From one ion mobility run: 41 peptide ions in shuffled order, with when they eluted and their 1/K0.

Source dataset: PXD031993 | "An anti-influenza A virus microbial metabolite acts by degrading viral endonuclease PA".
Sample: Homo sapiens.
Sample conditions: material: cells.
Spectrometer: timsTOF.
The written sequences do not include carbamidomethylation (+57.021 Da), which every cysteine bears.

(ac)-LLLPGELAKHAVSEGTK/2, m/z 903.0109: 59.5 min, 1/K0 1.227
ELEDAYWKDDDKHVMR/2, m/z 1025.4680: 28.2 min, 1/K0 1.176
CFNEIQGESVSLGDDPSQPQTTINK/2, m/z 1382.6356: 49.1 min, 1/K0 1.349
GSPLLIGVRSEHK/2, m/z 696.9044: 64.4 min, 1/K0 1.017
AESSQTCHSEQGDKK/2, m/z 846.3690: 2.0 min, 1/K0 1.041
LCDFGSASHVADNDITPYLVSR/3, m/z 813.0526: 59.6 min, 1/K0 0.952
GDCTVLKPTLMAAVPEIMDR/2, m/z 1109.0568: 74.1 min, 1/K0 1.284
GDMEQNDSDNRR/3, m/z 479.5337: 6.7 min, 1/K0 0.760
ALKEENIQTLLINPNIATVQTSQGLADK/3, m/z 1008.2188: 70.5 min, 1/K0 1.074
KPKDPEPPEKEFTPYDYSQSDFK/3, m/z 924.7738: 36.3 min, 1/K0 0.987
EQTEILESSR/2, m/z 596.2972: 19.8 min, 1/K0 0.915
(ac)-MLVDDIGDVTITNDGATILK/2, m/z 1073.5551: 82.6 min, 1/K0 1.259
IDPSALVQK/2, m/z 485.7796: 35.0 min, 1/K0 0.822
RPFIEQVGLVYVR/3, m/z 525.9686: 59.8 min, 1/K0 0.861
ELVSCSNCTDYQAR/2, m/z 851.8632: 21.2 min, 1/K0 1.066
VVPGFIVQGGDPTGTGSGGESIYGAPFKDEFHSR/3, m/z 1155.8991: 65.9 min, 1/K0 1.162
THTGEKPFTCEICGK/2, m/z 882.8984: 17.0 min, 1/K0 1.095
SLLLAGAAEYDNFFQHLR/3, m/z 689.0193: 82.1 min, 1/K0 0.958
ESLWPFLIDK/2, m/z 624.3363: 82.1 min, 1/K0 0.930
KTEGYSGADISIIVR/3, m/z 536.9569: 45.6 min, 1/K0 0.862
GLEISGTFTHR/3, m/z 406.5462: 33.9 min, 1/K0 0.762
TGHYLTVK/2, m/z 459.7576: 11.9 min, 1/K0 0.822
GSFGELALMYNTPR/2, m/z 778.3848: 66.3 min, 1/K0 1.052
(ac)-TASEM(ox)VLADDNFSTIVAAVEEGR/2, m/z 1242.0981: 75.9 min, 1/K0 1.329
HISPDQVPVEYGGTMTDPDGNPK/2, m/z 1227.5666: 41.2 min, 1/K0 1.277
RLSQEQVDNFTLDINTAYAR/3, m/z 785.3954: 57.6 min, 1/K0 0.932
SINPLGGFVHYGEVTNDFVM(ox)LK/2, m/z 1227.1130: 78.8 min, 1/K0 1.328
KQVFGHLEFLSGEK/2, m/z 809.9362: 43.3 min, 1/K0 1.059
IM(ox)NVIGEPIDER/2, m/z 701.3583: 39.0 min, 1/K0 0.992
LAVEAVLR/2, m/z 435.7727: 43.1 min, 1/K0 0.791
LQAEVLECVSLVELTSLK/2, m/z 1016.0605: 85.1 min, 1/K0 1.235
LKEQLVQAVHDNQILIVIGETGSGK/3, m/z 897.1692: 65.2 min, 1/K0 1.019
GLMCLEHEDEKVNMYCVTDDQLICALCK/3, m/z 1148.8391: 70.8 min, 1/K0 1.173
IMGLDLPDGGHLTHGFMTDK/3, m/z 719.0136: 63.7 min, 1/K0 0.917
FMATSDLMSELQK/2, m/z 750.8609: 63.6 min, 1/K0 1.024
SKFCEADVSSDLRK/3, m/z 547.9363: 20.4 min, 1/K0 0.850
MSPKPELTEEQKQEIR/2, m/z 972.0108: 18.1 min, 1/K0 1.166
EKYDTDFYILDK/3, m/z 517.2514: 50.8 min, 1/K0 0.817
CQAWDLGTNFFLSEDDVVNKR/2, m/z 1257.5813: 77.3 min, 1/K0 1.331
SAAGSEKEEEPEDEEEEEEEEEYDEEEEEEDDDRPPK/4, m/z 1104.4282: 28.4 min, 1/K0 1.109
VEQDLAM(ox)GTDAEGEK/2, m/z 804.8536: 15.0 min, 1/K0 1.054